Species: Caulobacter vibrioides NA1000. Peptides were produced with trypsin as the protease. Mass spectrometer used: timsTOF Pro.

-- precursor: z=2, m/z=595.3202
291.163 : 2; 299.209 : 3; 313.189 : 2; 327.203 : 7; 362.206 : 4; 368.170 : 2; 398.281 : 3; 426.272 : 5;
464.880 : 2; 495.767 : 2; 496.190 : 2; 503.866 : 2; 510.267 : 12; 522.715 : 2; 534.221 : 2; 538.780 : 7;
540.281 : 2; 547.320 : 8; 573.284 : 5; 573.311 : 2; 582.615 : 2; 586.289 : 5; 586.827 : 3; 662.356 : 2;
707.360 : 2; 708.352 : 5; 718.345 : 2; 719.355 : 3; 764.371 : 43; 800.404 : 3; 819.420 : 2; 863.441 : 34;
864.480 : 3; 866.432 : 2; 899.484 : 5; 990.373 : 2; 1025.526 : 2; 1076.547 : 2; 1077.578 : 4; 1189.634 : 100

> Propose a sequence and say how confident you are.
LGGVVGC[+57.0215]K[+57.0215]ASGK
Confidence in the match: 0.90

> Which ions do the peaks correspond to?
291.163 y3+ +SGK, 362.206 y4+ +A, 547.320 y5+ +K[+57.0215], 707.360 y6+ +C[+57.0215], 764.371 y7+ +G, 863.441 y8+ +V, 510.267 y10++ +GV, 1076.547 y11+ +G, 538.780 y11++, 327.203 b4+, 426.272 b5+ +V, 899.484 b9+, 1025.526 b11-H2O+, 299.209 a4+, 1189.634 p+, 313.189 int GGVV

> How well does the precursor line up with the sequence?
That is an error of -2.2 ppm, since the calculated m/z is 595.3215.